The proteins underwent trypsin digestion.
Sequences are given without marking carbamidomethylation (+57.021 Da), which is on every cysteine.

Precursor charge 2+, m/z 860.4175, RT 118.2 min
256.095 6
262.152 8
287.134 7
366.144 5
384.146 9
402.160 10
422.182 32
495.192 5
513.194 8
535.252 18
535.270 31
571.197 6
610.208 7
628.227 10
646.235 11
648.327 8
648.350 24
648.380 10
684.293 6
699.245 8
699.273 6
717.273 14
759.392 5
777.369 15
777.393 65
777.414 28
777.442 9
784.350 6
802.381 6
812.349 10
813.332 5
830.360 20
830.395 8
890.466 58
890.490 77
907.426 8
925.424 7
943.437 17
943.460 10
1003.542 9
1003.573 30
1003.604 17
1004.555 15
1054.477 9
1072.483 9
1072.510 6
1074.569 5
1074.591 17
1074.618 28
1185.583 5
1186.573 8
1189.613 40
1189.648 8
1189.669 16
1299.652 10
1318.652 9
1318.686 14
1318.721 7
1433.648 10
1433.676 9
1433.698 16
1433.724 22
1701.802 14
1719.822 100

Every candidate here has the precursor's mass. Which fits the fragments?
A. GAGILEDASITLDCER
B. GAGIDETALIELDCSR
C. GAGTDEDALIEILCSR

C, i.e. GAGTDEDALIEILCSR. Matched b and y ions: 0 for A, 2 for B and 19 for C.

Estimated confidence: very strong, 99%
Fragment annotation: 262.152 [y2], 287.134 [b4], 384.146 [b5-H2O], 402.160 [b5], 422.182 [y3], 513.194 [b6-H2O], 535.270 [y4], 628.227 [b7-H2O], 646.235 [b7], 648.350 [y5], 699.245 [b8-H2O], 717.273 [b8], 759.392 [y6-H2O], 777.393 [y6], 812.349 [b9-H2O], 830.360 [b9], 890.466 [y7], 925.424 [b10-H2O], 943.437 [b10], 1003.573 [y8], 1054.477 [b11-H2O], 1072.483 [b11], 1074.591 [y9], 1185.583 [b12], 1189.613 [y10], 1318.652 [y11], 1433.698 [y12], 1719.822 [precursor]